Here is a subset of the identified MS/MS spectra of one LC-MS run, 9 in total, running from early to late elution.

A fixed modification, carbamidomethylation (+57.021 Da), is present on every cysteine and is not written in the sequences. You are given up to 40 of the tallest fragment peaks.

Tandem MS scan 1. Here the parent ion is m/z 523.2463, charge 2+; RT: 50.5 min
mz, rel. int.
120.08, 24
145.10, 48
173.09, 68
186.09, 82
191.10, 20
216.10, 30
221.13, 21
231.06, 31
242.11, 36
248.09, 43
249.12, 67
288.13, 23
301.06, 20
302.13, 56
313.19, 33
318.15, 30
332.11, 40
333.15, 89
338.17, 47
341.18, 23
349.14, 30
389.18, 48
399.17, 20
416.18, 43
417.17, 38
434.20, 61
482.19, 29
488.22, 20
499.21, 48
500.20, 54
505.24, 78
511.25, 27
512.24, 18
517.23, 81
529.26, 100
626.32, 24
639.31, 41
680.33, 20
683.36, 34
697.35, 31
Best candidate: TAELNPATND (secure, 99%)
Monoisotopic mass: 1044.4724 Da
Order not shown by the fragments: T1-A2, L4-N5, N9-D10
Annotated peaks:
  529.26 b5
  517.23 y5
  173.09 b2
  302.13 b3
  500.20 y5-NH3
  499.21 y5-H2O
  145.10 a2
  248.09 y2
  332.11 y3-NH3
  231.06 y2-NH3
  697.35 b7
  349.14 y3
  216.10 internal TN
  511.25 b5-H2O
  626.32 b6
  512.24 b5-NH3

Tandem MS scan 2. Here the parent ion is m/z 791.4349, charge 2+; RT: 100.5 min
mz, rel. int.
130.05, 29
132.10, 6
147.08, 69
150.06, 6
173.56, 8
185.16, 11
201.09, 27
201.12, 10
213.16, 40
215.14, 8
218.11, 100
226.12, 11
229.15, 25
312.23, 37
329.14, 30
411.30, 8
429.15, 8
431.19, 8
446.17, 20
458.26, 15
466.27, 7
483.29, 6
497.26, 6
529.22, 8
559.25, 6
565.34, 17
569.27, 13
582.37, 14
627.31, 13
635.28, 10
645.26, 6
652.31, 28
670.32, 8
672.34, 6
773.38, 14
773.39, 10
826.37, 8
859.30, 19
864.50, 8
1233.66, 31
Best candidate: VLVVGNPANTNATIAQ (probable, 90%)
Monoisotopic mass: 1580.8522 Da
Order not shown by the fragments: V1-L2, G5-N6, P7-N9, T10-I14
Annotated peaks:
  218.11 y2
  147.08 y1
  213.16 b2
  312.23 b3
  1233.66 b13-H2O
  130.05 y1-NH3
  201.09 y2-NH3
  565.34 b6-NH3
  582.37 b6
  569.27 internal PANTNA
  185.16 a2
  215.14 internal TI
  864.50 b9
  411.30 b4

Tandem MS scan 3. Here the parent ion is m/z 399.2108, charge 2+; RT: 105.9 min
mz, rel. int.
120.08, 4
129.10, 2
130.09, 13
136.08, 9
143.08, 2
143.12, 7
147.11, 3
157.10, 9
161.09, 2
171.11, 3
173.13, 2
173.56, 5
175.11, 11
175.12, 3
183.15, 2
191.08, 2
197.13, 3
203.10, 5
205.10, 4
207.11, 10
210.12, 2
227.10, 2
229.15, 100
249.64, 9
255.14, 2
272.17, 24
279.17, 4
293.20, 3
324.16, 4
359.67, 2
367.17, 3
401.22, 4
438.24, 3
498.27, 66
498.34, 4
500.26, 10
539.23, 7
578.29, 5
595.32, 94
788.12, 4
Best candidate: TTPPEPR (secure, 99%)
Monoisotopic mass: 796.4079 Da
Order not shown by the fragments: P6-R7
Annotated peaks:
  595.32 y5
  498.27 y4
  272.17 y2
  175.11 a2
  249.64 y4++
  578.29 y5-NH3
  203.10 b2
  324.16 internal PPE
  401.22 y3
  255.14 y2-NH3
  227.10 internal PE

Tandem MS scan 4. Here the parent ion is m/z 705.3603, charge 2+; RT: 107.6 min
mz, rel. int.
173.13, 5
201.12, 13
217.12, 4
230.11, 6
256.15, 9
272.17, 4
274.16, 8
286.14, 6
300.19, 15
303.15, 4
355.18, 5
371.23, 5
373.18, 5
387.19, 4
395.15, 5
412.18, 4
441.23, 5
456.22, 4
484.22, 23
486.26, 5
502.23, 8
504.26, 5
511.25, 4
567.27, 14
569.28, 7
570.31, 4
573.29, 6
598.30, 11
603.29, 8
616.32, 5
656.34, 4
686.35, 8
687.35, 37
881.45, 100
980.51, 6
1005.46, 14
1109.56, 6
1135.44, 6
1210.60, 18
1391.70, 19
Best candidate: QATEVPQASPEPR (probable, 90%)
Monoisotopic mass: 1408.6947 Da
Order not shown by the fragments: Q1-A2, P6-Q7, A8-E11, P12-R13
Annotated peaks:
  881.45 y8
  1210.60 y11
  1109.56 y10
  980.51 y9
  441.23 y8++
  412.18 b4-H2O
  511.25 b5-H2O
  272.17 y2
  656.34 y6

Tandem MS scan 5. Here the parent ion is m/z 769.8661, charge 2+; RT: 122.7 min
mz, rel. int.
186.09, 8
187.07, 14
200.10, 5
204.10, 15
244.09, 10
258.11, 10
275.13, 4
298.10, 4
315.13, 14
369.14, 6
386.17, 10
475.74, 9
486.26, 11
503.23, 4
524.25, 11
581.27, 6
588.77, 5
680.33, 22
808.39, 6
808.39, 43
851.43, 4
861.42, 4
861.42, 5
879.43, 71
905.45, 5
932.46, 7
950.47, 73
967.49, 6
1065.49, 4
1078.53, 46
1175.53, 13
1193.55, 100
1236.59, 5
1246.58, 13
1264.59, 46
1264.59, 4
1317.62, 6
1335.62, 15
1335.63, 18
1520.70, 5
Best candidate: TGVHEGVQAAQDAANA (secure, 99%)
Monoisotopic mass: 1537.7121 Da
Order not shown by the fragments: T1-E5, N15-A16
Annotated peaks:
  1193.55 b12
  950.47 b10
  879.43 b9
  1264.59 b13
  1078.53 b11
  808.39 b8
  680.33 b7
  1335.63 b14
  204.10 y2
  187.07 y2-NH3
  315.13 internal AQD
  1175.53 b12-H2O
  1246.58 b13-H2O
  524.25 b5
  244.09 internal QD
  386.17 internal AAQD
  258.11 y3-NH3
  475.74 b10++
  186.09 y2-H2O
  932.46 b10-H2O
  1317.62 b14-H2O
  581.27 b6
  588.77 b12-NH3++
  861.42 b9-H2O
  1236.59 a13
  200.10 internal QA
  275.13 y3

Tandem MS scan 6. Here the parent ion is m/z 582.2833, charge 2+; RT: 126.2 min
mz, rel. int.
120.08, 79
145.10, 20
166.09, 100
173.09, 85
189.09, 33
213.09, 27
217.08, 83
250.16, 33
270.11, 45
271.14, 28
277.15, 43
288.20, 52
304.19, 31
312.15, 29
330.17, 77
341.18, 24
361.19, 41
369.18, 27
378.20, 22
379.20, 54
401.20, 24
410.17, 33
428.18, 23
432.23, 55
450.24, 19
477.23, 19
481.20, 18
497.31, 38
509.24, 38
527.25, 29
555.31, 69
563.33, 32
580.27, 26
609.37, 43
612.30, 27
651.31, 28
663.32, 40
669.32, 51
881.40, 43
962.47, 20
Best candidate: SELAAGTGPDVF (probable, 90%)
Monoisotopic mass: 1162.5506 Da
Order not shown by the fragments: S1-E2, A5-G8, P9-V11
Annotated peaks:
  166.09 y1
  217.08 b2
  120.08 imm F
  330.17 b3
  669.32 b8-H2O
  270.11 internal GPD
  881.40 b10-H2O
  189.09 a2
  312.15 b3-H2O
  369.18 internal GPDV
  612.30 b7-H2O
  401.20 b4
  477.23 y4

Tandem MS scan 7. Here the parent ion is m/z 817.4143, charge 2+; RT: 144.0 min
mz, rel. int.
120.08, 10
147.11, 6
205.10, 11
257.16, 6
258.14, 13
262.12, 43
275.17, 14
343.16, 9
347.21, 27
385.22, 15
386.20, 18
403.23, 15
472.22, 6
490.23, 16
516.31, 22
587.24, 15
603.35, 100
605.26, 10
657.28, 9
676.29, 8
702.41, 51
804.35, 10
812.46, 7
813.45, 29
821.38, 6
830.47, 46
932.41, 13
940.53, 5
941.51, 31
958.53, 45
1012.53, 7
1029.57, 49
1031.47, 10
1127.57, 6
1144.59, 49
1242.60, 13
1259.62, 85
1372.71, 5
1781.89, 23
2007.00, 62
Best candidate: FGGLDDAQQVSLQQK (secure, 99%)
Monoisotopic mass: 1632.8107 Da
Order not shown by the fragments: F1-G2
Annotated peaks:
  603.35 y5
  1259.62 y11
  702.41 y6
  1144.59 y10
  1029.57 y9
  830.47 y7
  958.53 y8
  262.12 b3
  941.51 y8-NH3
  813.45 y7-NH3
  516.31 y4
  386.20 y3-NH3
  490.23 b5
  385.22 y3-H2O
  403.23 y3
  587.24 b6-H2O
  275.17 y2
  258.14 y2-NH3
  932.41 b9
  1242.60 y11-NH3
  205.10 b2
  1031.47 b10
  120.08 imm F
  804.35 b8
  605.26 b6
  343.16 internal GGLD
  676.29 b7
  812.46 y7-H2O
  1127.57 y10-NH3
  472.22 b5-H2O
  257.16 y2-H2O
  147.11 y1
  1372.71 y12
  940.53 y8-H2O

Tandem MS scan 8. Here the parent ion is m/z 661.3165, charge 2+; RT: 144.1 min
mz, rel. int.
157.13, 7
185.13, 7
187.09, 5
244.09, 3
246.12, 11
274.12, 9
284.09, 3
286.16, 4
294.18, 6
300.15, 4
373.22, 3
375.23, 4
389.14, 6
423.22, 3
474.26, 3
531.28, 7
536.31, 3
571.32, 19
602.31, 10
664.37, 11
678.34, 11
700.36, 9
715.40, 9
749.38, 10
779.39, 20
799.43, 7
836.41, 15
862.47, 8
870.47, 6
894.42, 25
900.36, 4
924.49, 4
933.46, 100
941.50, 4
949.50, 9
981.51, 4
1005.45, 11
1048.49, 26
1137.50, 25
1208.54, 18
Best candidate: EGDASFLAGPTEK (probable, 90%)
Monoisotopic mass: 1320.6198 Da
Order not shown by the fragments: E1-A4, P10-K13
Annotated peaks:
  602.31 y6
  949.50 y9
  715.40 y7
  862.47 y8
  531.28 y5
  423.22 y8-NH3++
  284.09 b3-H2O
  474.26 y4

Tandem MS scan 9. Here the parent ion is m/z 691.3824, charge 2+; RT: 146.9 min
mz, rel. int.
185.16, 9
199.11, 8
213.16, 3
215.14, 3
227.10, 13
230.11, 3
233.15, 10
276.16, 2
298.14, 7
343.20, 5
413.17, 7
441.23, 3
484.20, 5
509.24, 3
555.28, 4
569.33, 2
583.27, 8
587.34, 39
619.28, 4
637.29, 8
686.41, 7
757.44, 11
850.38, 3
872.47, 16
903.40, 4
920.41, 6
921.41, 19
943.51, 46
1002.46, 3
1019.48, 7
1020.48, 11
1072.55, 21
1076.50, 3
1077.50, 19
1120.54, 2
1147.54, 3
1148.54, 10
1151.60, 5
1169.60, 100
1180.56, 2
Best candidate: VLPEADAVPTIEK (secure, 99%)
Monoisotopic mass: 1380.7500 Da
Order not shown by the fragments: V1-L2, P9-I11, E12-K13
Annotated peaks:
  1169.60 y11
  943.51 y9
  587.34 y5
  1072.55 y10
  872.47 y8
  227.10 internal PE
  757.44 y7
  185.16 a2
  199.11 internal PT
  583.27 internal PEADAV
  686.41 y6
  298.14 internal PEA
  413.17 internal PEAD
  1151.60 y11-H2O
  484.20 internal PEADA
  215.14 internal TI
  441.23 internal PTIE
  213.16 b2
  276.16 y2
  569.33 y5-H2O

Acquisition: The biological source of the sample is Schaalia odontolytica. Sample conditions: material: cell wall; medium: brain heart infusion (BHI) broth; time: 24 h growth; extract: mutanolysin-released cell wall proteins. Digestion of the proteins employed trypsin. Tandem mass spectra were obtained on Orbitrap Fusion.